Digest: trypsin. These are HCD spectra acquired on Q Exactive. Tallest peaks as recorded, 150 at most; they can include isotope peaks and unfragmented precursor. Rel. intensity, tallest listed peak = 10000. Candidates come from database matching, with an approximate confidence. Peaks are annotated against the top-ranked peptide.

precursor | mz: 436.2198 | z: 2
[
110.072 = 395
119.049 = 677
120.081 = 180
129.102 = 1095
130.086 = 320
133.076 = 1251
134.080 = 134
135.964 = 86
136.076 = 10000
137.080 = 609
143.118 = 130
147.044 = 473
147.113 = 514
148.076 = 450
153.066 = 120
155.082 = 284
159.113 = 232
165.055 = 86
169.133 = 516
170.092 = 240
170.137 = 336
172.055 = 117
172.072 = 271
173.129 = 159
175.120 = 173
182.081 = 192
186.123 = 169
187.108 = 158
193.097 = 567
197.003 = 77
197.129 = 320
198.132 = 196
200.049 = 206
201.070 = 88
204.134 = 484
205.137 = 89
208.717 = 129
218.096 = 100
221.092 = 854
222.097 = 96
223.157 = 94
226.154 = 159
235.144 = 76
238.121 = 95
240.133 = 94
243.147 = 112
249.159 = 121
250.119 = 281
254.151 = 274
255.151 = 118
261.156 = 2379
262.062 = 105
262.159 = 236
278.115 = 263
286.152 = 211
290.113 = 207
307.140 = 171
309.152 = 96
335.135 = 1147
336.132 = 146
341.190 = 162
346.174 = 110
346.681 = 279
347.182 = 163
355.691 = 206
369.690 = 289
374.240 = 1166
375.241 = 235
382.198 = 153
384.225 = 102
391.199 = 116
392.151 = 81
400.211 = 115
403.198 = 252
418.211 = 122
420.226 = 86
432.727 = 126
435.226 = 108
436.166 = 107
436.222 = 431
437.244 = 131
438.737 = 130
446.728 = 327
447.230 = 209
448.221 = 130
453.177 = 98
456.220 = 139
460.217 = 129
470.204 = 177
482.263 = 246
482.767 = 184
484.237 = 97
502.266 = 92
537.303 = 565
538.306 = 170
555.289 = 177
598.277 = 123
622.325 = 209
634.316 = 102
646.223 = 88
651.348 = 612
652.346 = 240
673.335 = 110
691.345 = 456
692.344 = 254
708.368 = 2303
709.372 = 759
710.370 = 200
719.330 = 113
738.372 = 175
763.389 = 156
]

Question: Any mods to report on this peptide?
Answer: No reportable modification.

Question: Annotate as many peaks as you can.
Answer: 147.113 y1, 204.134 y2, 261.156 y3, 374.240 y4, 537.303 y5, 651.348 y6, 708.368 y7, 221.092 b2, 335.135 b3, 129.102 y1-18, 130.086 y1-17, 186.123 y2-18, 187.108 y2-17, 243.147 y3-18, 634.316 y6-17, 691.345 y7-17, 346.174 y7-17(2+), 193.097 a2, 307.140 a3, 436.222 p(2+), 172.072 int. GN, 250.119 int. NY-28, 278.115 int. NY, 391.199 int. NYI, 448.221 int. GNYI, 136.076 immonium Y, 137.080 immonium Y iso1, 205.137 y2 iso1, 222.097 b2 iso1, 262.159 y3 iso1, 375.241 y4 iso1, 538.306 y5 iso1, 652.346 y6 iso1, 692.344 y7-17 iso1, 709.372 y7 iso1, 710.370 y7 iso2

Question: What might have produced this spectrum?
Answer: YGNYIGGK (prob. 99%)